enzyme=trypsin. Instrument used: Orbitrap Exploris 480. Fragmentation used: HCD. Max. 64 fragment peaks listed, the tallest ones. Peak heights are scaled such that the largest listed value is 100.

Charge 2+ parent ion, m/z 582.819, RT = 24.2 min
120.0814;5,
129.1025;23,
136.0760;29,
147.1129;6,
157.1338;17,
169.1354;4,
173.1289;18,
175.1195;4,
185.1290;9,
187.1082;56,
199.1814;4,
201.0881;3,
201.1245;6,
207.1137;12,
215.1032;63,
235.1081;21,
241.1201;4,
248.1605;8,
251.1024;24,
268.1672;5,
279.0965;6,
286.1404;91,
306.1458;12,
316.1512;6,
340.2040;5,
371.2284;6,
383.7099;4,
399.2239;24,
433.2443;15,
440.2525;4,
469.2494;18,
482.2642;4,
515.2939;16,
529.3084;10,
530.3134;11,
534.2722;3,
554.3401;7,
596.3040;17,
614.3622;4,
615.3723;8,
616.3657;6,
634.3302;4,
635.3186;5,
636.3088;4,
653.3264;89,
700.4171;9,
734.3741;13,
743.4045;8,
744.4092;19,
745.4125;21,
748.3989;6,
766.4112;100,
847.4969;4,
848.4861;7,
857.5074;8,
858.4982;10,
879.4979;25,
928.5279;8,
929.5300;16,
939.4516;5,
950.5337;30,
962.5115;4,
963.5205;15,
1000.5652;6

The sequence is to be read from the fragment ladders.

With m/z 582.819 and charge 2+, the precursor has a neutral mass of 1163.623 Da.

Start at 19.018 (water plus a proton) and follow the y series from the C-terminus:
y1 147.1129: +128.0951 = K
y2 248.1605: +101.0476 = T
y4 433.2443: +185.0838 = a gap, perhaps A + N, or G + Q
y5 596.3040: +163.0597 = Y
y6 653.3264: +57.0224 = G
y7 766.4112: +113.0848 = L/I
y8 879.4979: +113.0867 = L/I
y9 950.5337: +71.0358 = A
From the last y ion to the whole peptide (MH+): 214.10 = a gap, perhaps D + V

Start at 1.007 (a proton) and follow the b series from the N-terminus:
b2 215.1032: +214.0959 = a gap, perhaps D + V
b3 286.1404: +71.0372 = A
b4 399.2239: +113.0835 = L/I

So far the sequence reads (214.0959 Da)ALLGY(185.0838 Da)TK, with masses in place of the unread parts. L stands for leucine or isoleucine, which have the same mass.

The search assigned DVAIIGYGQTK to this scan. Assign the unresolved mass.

214.0959: DV, 214.095 by calculation
185.0838: GQ, 185.080 by calculation
The peptide's calculated mass is 1163.619 Da.

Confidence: 99%
Interpreted peaks: 129.1025: y1-H2O, 136.0760: imm Y, 147.1129: y1, 157.1338: int. AI-CO, 185.1290: int. AI, 187.1082: a2, 215.1032: b2, 248.1605: y2, 286.1404: b3, 371.2284: a4, 383.7099: y7^2, 399.2239: b4, 433.2443: y4, 440.2525: y8^2, 596.3040: y5, 635.3186: y6-H2O, 653.3264: y6, 748.3989: y7-H2O, 766.4112: y7, 879.4979: y8, 950.5337: y9
Likely interfering peptide: YAAIEVPSGVR, charge 2, m/z 581.32; its peaks: 175.1195: y1, 235.1081: b2, 306.1458: b3, 515.2939: y5, 614.3622: y6, 743.4045: y7